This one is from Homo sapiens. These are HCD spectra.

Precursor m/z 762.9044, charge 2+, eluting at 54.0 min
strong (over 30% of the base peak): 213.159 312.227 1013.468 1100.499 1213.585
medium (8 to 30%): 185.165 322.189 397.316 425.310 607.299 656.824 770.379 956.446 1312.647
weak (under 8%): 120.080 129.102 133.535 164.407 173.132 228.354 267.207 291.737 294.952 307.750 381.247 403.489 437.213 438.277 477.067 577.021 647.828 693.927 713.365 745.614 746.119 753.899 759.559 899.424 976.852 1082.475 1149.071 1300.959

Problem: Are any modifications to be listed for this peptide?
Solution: None to report.

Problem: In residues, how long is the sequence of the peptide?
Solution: Its length is 14 residues.

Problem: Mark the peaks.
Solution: 322.189 (y2 +FR) | 437.213 (y3 +D) | 713.365 (y5 +YI) | 770.379 (y6 +G) | 899.424 (y7 +E) | 956.446 (y8 +G) | 1013.468 (y9 +G) | 1100.499 (y10 +S) | 1213.585 (y11 +L) | 607.299 (y11^2) | 1312.647 (y12 +V) | 656.824 (y12^2) | 213.159 (b2 +VL) | 312.227 (b3 +V) | 425.310 (b4 +L) | 1082.475 (y10-H2O) | 647.828 (y12-H2O^2) | 185.165 (a2) | 397.316 (a4) | 753.899 (parent-H2O^2) | 120.080 (Imm-F)

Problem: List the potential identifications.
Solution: VLVLSGGEGYIDFR
Estimated probability: 99%
Other contenders: none in contention

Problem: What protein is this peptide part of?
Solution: C-Jun-amino-terminal kinase-interacting protein 3 (MAPK8IP3, Q9UPT6), residues 1282 to 1295.

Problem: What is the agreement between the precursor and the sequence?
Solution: The m/z calculates to 762.9065, so the error is -2.7 ppm.

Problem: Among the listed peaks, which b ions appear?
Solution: b2, b3 and b4.